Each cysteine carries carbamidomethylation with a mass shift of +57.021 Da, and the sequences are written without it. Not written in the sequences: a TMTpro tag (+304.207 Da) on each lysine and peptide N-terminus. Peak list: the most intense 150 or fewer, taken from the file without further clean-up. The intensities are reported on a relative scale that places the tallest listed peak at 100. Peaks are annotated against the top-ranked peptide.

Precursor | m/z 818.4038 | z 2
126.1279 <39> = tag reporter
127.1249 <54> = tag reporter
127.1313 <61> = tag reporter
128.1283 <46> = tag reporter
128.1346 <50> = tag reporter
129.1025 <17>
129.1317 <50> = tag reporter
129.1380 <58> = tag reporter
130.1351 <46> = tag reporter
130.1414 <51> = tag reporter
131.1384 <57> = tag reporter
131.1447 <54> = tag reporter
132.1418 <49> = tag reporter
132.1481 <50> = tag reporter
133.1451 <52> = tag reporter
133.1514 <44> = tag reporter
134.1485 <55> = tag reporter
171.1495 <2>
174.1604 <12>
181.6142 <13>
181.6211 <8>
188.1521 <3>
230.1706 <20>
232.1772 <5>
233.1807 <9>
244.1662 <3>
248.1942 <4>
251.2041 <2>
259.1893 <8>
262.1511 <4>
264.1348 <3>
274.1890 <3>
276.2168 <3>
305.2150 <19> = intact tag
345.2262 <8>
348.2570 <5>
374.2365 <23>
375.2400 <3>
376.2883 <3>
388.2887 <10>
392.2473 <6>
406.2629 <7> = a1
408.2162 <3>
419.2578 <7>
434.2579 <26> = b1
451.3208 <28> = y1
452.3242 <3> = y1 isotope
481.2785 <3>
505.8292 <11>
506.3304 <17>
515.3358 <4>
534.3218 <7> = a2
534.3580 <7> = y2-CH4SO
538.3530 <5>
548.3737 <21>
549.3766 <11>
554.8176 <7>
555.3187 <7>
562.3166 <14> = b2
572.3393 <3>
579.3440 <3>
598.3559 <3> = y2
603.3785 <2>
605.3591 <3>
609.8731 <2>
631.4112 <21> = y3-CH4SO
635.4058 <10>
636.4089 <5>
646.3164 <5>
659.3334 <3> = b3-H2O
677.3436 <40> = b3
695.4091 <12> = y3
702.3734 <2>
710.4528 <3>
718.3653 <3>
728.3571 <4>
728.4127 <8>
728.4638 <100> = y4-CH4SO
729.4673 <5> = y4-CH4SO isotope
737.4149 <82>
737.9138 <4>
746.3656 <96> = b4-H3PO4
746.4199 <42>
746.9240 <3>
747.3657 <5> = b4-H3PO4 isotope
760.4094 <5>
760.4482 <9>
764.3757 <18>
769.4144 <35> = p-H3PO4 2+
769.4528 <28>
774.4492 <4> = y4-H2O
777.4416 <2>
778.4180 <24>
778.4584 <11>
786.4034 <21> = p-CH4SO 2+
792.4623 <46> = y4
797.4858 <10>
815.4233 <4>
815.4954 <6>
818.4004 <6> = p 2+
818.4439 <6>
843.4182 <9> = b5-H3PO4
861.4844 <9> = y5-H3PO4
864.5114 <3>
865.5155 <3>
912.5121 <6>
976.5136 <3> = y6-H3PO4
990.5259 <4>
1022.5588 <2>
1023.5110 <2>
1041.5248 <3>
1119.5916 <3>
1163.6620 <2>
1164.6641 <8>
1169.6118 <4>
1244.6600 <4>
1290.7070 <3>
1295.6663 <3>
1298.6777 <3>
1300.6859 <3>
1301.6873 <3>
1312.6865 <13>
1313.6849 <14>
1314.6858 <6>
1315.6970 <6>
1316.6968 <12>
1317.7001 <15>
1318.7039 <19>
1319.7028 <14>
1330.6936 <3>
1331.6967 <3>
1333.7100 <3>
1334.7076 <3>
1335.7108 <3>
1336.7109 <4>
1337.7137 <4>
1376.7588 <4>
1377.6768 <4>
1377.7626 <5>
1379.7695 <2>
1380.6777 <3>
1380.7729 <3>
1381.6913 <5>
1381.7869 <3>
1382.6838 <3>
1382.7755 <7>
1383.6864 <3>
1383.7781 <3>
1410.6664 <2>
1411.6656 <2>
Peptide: EQDS[Phospho]PPM[Oxidation]K
Probability correct: 0.99
Mods: phosphorylation on S4 and oxidation on M7
Molecular formula: C54[13C]14H113N12[15N]4O25PS
Calculated monoisotopic mass: 1634.7872 Da
Share of listed intensity explained: 62%
Bond coverage: 7 of 7
Protein: Reticulon-1 (Rtn1, Q8K0T0)
Taxon: Mus musculus
Order not fixed by the main ion series: none

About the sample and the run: Sample organism: Mus musculus. Enzyme: trypsin. The fragmentation method was HCD.